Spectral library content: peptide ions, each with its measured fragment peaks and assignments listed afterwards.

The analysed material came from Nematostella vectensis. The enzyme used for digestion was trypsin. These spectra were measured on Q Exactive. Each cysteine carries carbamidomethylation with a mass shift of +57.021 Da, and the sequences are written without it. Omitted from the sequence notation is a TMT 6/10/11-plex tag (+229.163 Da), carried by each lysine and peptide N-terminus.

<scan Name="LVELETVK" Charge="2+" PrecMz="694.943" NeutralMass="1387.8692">
<mz>102.055 110.071 120.081 133.042 136.075 140.046 158.134 173.149 175.118 175.156 176.159 188.159 201.123 219.146 229.118 229.166 230.169 248.180 272.171 315.258 342.250 343.253 376.275 386.259 414.326 442.321 444.264 475.343 532.365 543.368 571.363 576.390 586.411 618.309 654.401 656.451 672.926 684.448 685.935 687.423 705.432 727.373 755.370 785.494 813.489 818.515 870.508 886.540 896.526 914.536 929.547 947.558 963.515 985.610 995.595 1013.606 1031.617 1046.626 1159.710 1212.736 1213.729 1230.746 1231.745 1233.756</mz>
<int>21 113 50 18 57 15 48 15 44 23 140 99 18 22 31 24 999 32 53 269 18 597 504 14 63 295 20 170 16 61 435 294 40 20 18 29 70 186 104 40 209 17 32 31 292 225 35 22 78 203 54 270 32 26 96 80 39 329 131 24 89 291 635 99</int>
<assignment>"E immonium" "" "" "" "" "" "" "" "" "" "" "" "int(TV)" "" "int(VE)" "" "cleaved tag" "" "" "a(1)" "" "b(1)" "y(1)" "" "a(2)" "b(2)" "" "y(2)" "" "a(3)" "b(3)" "y(3)" "" "" "" "a(4)" "" "b(4)" "prec-H2O++" "y(4)-H2O" "y(4)" "" "" "a(5)" "b(5)" "y(5)" "" "a(6)" "b(6)-H2O" "b(6)" "y(6)-H2O" "y(6)" "" "a(7)" "b(7)-H2O" "b(7)" "" "y(7)" "" "" "" "" "" ""</assignment>
</scan>
Match confidence: near certain, 99%

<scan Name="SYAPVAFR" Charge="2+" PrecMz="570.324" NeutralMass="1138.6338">
<mz>101.071 110.071 112.087 115.086 116.070 120.081 136.075 158.092 169.133 175.118 176.159 181.096 188.159 190.097 197.127 219.112 230.169 235.143 248.180 262.153 263.138 268.165 275.101 287.190 289.206 292.128 305.160 317.201 324.680 374.215 376.197 376.274 387.237 393.224 405.210 415.231 433.296 452.269 473.327 480.264 505.317 523.306 529.311 551.301 561.317 572.317 586.411 589.343 642.374 648.352 659.332 660.382 697.441 714.469 719.425 747.421 790.464 818.458 823.443 877.531 910.474 964.492 981.511 982.509</mz>
<int>34 296 69 65 75 420 397 195 84 659 98 87 120 113 71 72 610 225 82 27 123 122 32 26 90 159 163 197 136 32 103 359 27 41 27 29 29 61 646 229 51 85 43 675 59 109 82 144 53 76 32 96 26 26 109 347 60 292 166 25 190 103 391 999</int>
<assignment>"" "" "R-NH3 immonium" "" "" "F immonium" "Y immonium" "y(1)-NH3" "int(PV-CO)" "y(1)" "" "" "" "" "int(PV)" "int(AF)" "cleaved tag" "" "" "" "" "int(APV)" "" "" "a(1)" "" "y(2)-NH3" "b(1)" "" "" "y(3)-NH3" "" "" "y(3)" "" "int(PVAF)" "" "a(2)" "" "b(2)" "" "a(3)" "" "b(3)" "prec-H2O++" "y(5)-NH3" "" "y(5)" "" "b(4)" "" "y(6)" "" "" "a(5)" "b(5)" "a(6)" "b(6)" "y(7)" "" "" "" "" ""</assignment>
</scan>
Match confidence: near certain, 99%

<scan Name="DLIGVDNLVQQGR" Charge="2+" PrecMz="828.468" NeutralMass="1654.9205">
<mz>101.071 110.071 112.087 115.086 133.085 140.047 158.092 168.065 175.118 176.159 188.159 215.113 228.133 230.076 230.169 232.139 257.124 273.211 325.161 343.174 345.196 360.198 364.230 376.274 410.213 430.285 431.261 453.219 454.201 458.280 471.228 488.256 499.251 529.317 535.306 543.368 571.363 587.323 628.384 666.375 699.458 700.407 727.452 780.417 797.423 814.450 842.479 912.448 929.476 956.521 1008.526 1028.544 1041.611 1069.605 1085.565 1168.673 1198.650 1296.730 1311.733 1426.761 1480.778 1497.797 1498.795 1637.911</mz>
<int>75 139 77 42 92 145 93 43 289 108 90 63 67 52 477 91 49 143 39 59 999 82 39 44 42 310 37 61 44 711 72 122 43 45 105 122 467 83 288 118 67 63 220 140 81 831 468 37 163 391 248 100 68 254 681 181 320 64 410 136 100 226 755 169</int>
<assignment>"Q immonium" "" "R-NH3 immonium" "" "" "" "y(1)-NH3" "" "y(1)" "" "" "y(2)-NH3" "int(NL)" "int(DN)" "cleaved tag" "y(2)" "int(QQ)" "" "" "y(3)-NH3" "b(1)" "y(3)" "" "" "" "a(2)" "" "" "" "b(2)" "y(4)-NH3" "y(4)" "" "" "" "a(3)" "b(3)" "y(5)" "b(4)" "" "a(5)" "y(6)" "b(5)" "" "y(7)-NH3" "y(7)" "b(6)" "y(8)-NH3" "y(8)" "b(7)" "" "y(9)" "a(8)" "b(8)" "y(10)" "b(9)" "y(11)" "b(10)" "y(12)" "" "" "" "" ""</assignment>
</scan>
Match confidence: near certain, 99%